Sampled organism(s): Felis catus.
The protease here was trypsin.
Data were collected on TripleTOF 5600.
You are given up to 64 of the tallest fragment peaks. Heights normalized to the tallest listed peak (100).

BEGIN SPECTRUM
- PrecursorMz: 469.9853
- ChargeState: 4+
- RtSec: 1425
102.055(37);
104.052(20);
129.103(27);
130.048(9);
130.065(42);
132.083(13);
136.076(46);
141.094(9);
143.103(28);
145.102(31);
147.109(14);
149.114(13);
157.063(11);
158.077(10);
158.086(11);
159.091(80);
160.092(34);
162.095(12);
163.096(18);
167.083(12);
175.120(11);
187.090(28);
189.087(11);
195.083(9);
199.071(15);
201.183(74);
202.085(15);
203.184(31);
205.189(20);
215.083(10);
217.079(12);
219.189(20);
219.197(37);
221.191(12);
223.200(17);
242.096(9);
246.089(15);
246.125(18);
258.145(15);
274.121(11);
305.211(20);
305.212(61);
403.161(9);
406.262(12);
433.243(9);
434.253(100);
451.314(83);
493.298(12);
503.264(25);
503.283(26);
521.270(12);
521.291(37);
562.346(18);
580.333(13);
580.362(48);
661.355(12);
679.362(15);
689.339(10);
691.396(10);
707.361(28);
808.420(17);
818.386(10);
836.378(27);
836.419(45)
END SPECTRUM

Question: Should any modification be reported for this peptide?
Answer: Yes, record an iTRAQ 8-plex tag on the N-terminus and an iTRAQ 8-plex tag on K10.

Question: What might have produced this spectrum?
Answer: {"[iTRAQ8plex]-ESWEMNSEEK[iTRAQ8plex]": 0.99}

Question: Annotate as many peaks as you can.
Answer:
451.31 y1
580.36 y2
521.27 y6++
434.25 b1
521.29 b2
707.36 b3
836.42 b4
562.35 y2-H2O
691.40 y3-H2O
503.28 b2-H2O
818.39 b4-H2O
406.26 a1
493.30 a2
679.36 a3
808.42 a4
403.16 internal SWE
102.06 imm. E
104.05 imm. M
159.09 imm. W
305.21 tag ion